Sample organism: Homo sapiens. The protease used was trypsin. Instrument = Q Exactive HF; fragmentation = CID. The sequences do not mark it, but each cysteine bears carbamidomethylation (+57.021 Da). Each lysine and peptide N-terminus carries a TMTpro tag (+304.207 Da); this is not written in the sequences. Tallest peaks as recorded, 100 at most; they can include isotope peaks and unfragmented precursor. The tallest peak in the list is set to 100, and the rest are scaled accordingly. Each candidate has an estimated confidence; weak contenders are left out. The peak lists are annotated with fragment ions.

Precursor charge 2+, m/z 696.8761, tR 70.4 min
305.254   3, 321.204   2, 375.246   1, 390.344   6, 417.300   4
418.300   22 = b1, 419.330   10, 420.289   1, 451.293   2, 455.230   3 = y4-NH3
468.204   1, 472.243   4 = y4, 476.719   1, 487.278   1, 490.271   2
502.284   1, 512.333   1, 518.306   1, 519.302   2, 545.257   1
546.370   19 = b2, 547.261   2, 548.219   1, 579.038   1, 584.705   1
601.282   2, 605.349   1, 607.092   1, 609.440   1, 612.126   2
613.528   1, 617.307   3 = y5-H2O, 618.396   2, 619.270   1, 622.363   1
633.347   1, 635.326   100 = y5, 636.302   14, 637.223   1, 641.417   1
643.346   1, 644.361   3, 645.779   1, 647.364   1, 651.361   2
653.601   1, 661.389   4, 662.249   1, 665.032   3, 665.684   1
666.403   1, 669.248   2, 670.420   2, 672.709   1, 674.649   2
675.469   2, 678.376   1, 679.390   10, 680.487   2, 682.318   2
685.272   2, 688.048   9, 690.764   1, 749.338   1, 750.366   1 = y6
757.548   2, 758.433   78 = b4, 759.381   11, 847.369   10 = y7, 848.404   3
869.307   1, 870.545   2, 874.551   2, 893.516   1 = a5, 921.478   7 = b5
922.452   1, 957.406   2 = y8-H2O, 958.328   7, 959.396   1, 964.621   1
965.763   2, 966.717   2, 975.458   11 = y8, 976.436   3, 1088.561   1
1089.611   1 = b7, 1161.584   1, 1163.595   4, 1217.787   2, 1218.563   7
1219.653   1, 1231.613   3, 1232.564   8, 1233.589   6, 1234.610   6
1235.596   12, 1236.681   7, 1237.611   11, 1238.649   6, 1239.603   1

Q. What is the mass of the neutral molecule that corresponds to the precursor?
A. Neutral mass: 1391.738 Da; formula: (m/z − 1.00728) × 2.

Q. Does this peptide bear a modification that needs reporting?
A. No, none.

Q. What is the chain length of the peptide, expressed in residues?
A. It has 9 residues.

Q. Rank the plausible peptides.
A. IQPDYPAER
Conf.: 0.98

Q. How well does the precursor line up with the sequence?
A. The m/z should be 696.8758 in theory, so the error is +0.5 ppm.

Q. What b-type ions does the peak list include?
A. b1, b2, b4, b5 and b7.

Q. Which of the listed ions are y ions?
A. y4, y5, y6, y7 and y8.

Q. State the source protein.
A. Histone deacetylase complex subunit SAP130 (SAP130, Q9H0E3), residues 445 to 453.